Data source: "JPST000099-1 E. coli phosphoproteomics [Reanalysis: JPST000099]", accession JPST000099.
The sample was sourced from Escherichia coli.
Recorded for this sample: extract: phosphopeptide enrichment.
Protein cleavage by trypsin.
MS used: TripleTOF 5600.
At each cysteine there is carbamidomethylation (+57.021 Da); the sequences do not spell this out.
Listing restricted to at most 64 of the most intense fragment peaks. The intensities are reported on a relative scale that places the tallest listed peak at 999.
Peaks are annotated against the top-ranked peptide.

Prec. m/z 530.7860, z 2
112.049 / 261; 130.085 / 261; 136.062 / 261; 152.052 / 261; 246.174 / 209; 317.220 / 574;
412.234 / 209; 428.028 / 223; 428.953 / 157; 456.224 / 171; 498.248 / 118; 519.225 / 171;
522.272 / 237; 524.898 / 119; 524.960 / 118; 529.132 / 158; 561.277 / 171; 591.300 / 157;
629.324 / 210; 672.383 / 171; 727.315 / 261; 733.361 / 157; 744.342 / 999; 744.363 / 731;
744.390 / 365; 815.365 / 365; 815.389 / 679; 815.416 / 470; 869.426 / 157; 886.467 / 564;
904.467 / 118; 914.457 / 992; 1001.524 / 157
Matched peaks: y3 +AVK 317.220; y5 +ED 561.277; y8 +ETL 904.467; b5 629.324; b6 +D 744.342; b7 +A 815.389; b8 +V 914.457; y1-NH3 130.085; y8-H2O 886.467; b6-NH3 727.315; p-NH3^2 522.272
Proposed peptides:
1. RETLEDAVK, probability 99%
Molecular formula: C44H77N13O17
Monoisotopic mass: 1059.5560 Da
Mass error: +1.3 ppm
Matched intensity: 50%
Taxon: Escherichia coli
Precursor neutral mass: 1059.557 Da
Order taken from the database: E2-L4